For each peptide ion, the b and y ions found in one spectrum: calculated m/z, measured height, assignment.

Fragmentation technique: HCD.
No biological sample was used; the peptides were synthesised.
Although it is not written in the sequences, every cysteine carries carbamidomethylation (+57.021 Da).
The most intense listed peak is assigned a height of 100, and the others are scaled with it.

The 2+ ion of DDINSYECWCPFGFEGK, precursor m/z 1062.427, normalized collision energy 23
147.113: 4 [y1];
204.134: 25 [y2];
231.061: 3 [b2];
333.177: 29 [y3];
344.145: 11 [b3];
458.188: 12 [b4];
480.245: 9 [y4];
537.267: 32 [y5];
545.220: 22 [b5];
684.335: 5 [y6];
708.284: 11 [b6];
781.388: 100 [y7];
833.837: 4 [y13^2];
837.326: 19 [b7];
890.858: 22 [y14^2];
941.419: 52 [y8];
947.400: 8 [y15^2];
997.357: 8 [b8];
1127.498: 21 [y9];
1183.436: 15 [b9];
1287.529: 33 [y10];
1343.467: 17 [b10];
1416.571: 28 [y11];
1579.634: 8 [y12];
1587.588: 3 [b12];
1666.667: 7 [y13];
1920.720: 1 [b15]

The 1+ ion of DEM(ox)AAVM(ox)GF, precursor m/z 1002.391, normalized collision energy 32
166.086: 29 [y1];
223.108: 3 [y2];
245.077: 9 [b2];
370.143: 47 [y3];
392.112: 100 [b3];
463.149: 98 [b4];
469.212: 15 [y4];
534.186: 100 [b5];
540.249: 3 [y5];
611.286: 2 [y6];
633.255: 20 [b6];
780.290: 2 [b7]

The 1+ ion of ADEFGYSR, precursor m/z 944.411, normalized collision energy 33
175.119: 19 [y1];
187.071: 9 [b2];
262.151: 5 [y2];
316.114: 12 [b3];
482.236: 5 [y4];
520.204: 7 [b5];
629.304: 27 [y5];
758.347: 100 [y6]

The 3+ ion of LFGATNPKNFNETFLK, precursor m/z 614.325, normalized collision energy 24
261.160: 10 [b2];
318.181: 1 [b3];
619.332: 3 [y10^2];
676.354: 1 [y11^2];
726.878: 5 [y12^2];
762.396: 3 [y13^2];
790.907: 100 [y14^2];
864.441: 28 [y15^2];
1012.510: 1 [y8]

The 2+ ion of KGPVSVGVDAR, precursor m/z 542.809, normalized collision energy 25
175.119: 2 [y1];
186.124: 3 [b2];
246.156: 100 [y2];
361.183: 1 [y3];
382.245: 4 [b4];
450.251: 16 [y9^2];
469.277: 2 [b5];
478.762: 9 [y10^2];
517.273: 9 [y5];
568.345: 4 [b6];
616.341: 4 [y6];
703.373: 12 [y7];
802.442: 2 [y8];
839.462: 62 [b9];
899.495: 5 [y9];
910.499: 1 [b10];
956.516: 21 [y10]

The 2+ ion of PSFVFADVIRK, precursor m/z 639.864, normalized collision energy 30
147.113: 11 [y1];
185.092: 30 [b2];
303.214: 5 [y2];
332.160: 58 [b3];
416.298: 5 [y3];
424.753: 4 [y7^2];
431.229: 32 [b4];
474.287: 4 [y8^2];
515.366: 16 [y4];
547.821: 19 [y9^2];
566.811: 5 [b10^2];
578.297: 8 [b5];
591.338: 18 [y10^2];
630.393: 21 [y5];
649.334: 4 [b6];
701.430: 48 [y6];
764.361: 7 [b7];
848.499: 100 [y7];
947.567: 36 [y8];
1094.636: 47 [y9];
1132.615: 3 [b10];
1181.668: 22 [y10]

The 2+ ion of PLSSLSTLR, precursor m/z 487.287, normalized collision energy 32
175.119: 9 [y1];
211.144: 20 [b2];
288.203: 2 [y2];
298.176: 4 [b3];
385.208: 1 [b4];
389.251: 1 [y3];
476.283: 10 [y4];
589.367: 6 [y5];
676.399: 15 [y6];
763.431: 100 [y7];
876.515: 31 [y8]

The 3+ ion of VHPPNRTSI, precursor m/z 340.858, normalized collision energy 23
110.071: 5 [immonium H];
132.102: 19 [y1];
219.134: 5 [y2];
237.135: 100 [b2];
273.145: 1 [b5^2];
320.182: 3 [y3];
334.187: 5 [b3];
344.193: 2 [y6^2];
351.196: 3 [b6^2];
392.719: 13 [y7^2];
401.720: 8 [b7^2];
431.240: 7 [b4];
445.236: 44 [b8^2];
461.249: 5 [y8^2];
476.283: 12 [y4];
590.326: 6 [y5];
687.378: 3 [y6]

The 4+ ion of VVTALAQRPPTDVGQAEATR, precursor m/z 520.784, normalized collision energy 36
175.119: 33 [y1];
199.144: 74 [b2];
276.167: 10 [y2];
300.192: 17 [b3];
347.204: 69 [y3];
371.229: 15 [b4];
476.246: 69 [y4];
484.313: 12 [b5];
547.283: 100 [y5];
621.310: 7 [y12^2];
625.349: 3 [b12^2];
675.342: 15 [y6];
732.363: 28 [y7];
763.390: 15 [y14^2];
798.908: 39 [y15^2];
831.432: 10 [y8];
839.510: 18 [b8];
855.450: 32 [y16^2];
890.969: 7 [y17^2];
941.492: 4 [y18^2];
1241.612: 6 [y12];
1249.690: 6 [b12]

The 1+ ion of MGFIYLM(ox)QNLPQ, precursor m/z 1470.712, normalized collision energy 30
147.076: 5 [y1];
189.069: 8 [b2];
244.129: 100 [y2];
336.138: 72 [b3];
357.213: 14 [y3];
449.222: 48 [b4];
612.285: 83 [b5];
725.369: 62 [b6];
746.350: 7 [y6];
872.404: 40 [b7];
1000.463: 31 [b8];
1022.498: 7 [y8];
1114.506: 43 [b9];
1135.582: 6 [y9];
1227.590: 48 [b10]